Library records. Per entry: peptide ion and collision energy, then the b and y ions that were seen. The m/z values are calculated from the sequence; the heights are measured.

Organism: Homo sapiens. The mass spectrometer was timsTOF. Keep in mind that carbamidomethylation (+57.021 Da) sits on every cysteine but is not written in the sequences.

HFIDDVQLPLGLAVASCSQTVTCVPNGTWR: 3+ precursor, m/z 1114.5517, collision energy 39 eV
361.198	351	y2
519.267	248	y4
710.385	661	b13++
730.363	861	y6
829.432	847	y7
968.484	475	b8
989.462	186	y8
1090.510	992	y9
1126.573	475	b21++
1177.096	400	b22++
1187.586	655	y22++
1257.112	200	b23++
1306.646	400	b24++
1308.157	593	y24++
1357.691	407	y25++
1412.194	999	b26++

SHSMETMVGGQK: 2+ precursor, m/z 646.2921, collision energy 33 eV
225.098	765	b2
312.130	244	b3
332.193	569	y3
389.214	399	y4
443.171	393	b4
488.283	643	y5
572.213	165	b5
619.323	999	y6
673.261	335	b6
720.371	468	y7
804.302	218	b7
849.413	266	y8
903.370	319	b8
960.391	197	b9
980.454	223	y9
1017.413	239	b10
1067.486	856	y10
1145.471	313	b11

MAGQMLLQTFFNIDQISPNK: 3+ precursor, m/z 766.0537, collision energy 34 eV
358.208	207	y3
388.165	450	b4
445.241	999	y4
519.205	300	b5
558.325	186	y5
632.289	336	b6
686.383	109	y6
745.374	223	b7
801.410	290	y7
873.432	212	b8
914.494	357	y8
974.480	621	b9
1028.537	243	y9
1121.548	202	b10
1175.605	160	y10

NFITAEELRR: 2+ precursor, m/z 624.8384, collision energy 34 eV
262.119	756	b2
331.220	630	y2
375.203	453	b3
444.304	453	y3
476.250	730	b4
547.287	243	b5
573.347	982	y4
676.330	512	b6
702.389	999	y5
773.426	479	y6
874.474	479	y7
918.457	260	b8
987.558	504	y8
1074.558	269	b9

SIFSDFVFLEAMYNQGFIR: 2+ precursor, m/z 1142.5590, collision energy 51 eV
492.293	487	y4
697.319	437	b6
734.394	571	y6
796.388	848	b7
897.458	445	y7
943.456	554	b8
1028.498	504	y8
1099.535	999	y9
1185.583	596	b10
1228.578	495	y10
1341.662	201	y11
1488.730	210	y12

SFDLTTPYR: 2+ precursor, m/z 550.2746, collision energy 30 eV
235.108	213	b2
350.135	424	b3
435.235	400	y3
463.219	163	b4
536.283	736	y4
564.266	73	b5
637.330	575	y5
665.314	99	b6
750.414	367	y6
865.441	999	y7

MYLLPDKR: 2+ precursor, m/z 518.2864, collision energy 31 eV
295.111	621	b2
303.214	756	y2
408.195	549	b3
418.241	585	y3
515.294	999	y4
521.279	400	b4
628.378	785	y5
741.462	538	y6
904.525	418	y7

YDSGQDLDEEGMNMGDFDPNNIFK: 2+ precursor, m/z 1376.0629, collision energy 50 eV
407.265	380	y3
521.308	324	y4
551.210	542	b5
666.237	577	b6
732.404	999	y6
779.321	197	b7
847.431	971	y7
894.348	661	b8
994.499	183	y8
1023.390	591	b9
1109.526	246	y9
1152.433	260	b10
1166.548	260	y10
1209.454	366	b11
1297.588	640	y11
1411.631	246	y12
1454.538	506	b13
1585.578	331	b14
1599.693	218	y14